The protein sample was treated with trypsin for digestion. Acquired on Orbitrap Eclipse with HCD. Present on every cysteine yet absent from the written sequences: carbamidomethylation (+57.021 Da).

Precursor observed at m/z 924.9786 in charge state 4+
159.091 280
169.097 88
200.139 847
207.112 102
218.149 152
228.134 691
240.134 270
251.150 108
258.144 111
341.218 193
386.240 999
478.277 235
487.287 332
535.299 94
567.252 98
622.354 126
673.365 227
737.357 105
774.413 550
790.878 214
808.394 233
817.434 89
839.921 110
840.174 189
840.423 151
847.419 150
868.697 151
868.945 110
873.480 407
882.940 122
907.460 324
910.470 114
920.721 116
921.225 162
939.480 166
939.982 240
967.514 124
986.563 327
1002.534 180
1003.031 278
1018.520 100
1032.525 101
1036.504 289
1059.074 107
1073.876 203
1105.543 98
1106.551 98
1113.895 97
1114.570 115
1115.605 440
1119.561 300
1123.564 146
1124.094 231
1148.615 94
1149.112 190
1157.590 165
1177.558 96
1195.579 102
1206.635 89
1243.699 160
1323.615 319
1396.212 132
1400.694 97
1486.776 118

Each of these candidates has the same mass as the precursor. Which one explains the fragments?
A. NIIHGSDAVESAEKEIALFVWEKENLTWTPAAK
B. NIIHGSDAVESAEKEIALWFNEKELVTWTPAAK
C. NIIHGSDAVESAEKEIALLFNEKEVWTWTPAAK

Selected: B, NIIHGSDAVESAEKEIALWFNEKELVTWTPAAK. Ion matches (b and y): 23 for A, 31 for B and 23 for C.

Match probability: 99%
Labelled peaks:
218.15: y2
386.24: y4
487.29: y5
673.37: y6
774.41: y7
873.48: y8
986.56: y9
1115.61: y10
1243.70: y11
622.35: y11^2
1486.78: y13
817.43: y14^2
910.47: y15^2
1002.53: y17^2
1059.07: y18^2
1073.88: y29^3
1119.56: y30^3
839.92: y30^4
228.13: b2
341.22: b3
478.28: b4
535.30: b5
737.36: b7
808.39: b8
907.46: b9
1036.50: b10
1323.62: b13
790.88: b15^2
847.42: b16^2
882.94: b17^2
939.48: b18^2
1032.53: b19^2
200.14: a2
920.72: precursor-NH3^4
169.10: internal PA
240.13: internal PAA
251.15: internal IH
258.14: internal EK
159.09: imm W
840.17: y30^4 13C
840.42: y30^4 13C2
939.98: b18^2 13C
1003.03: y17^2 13C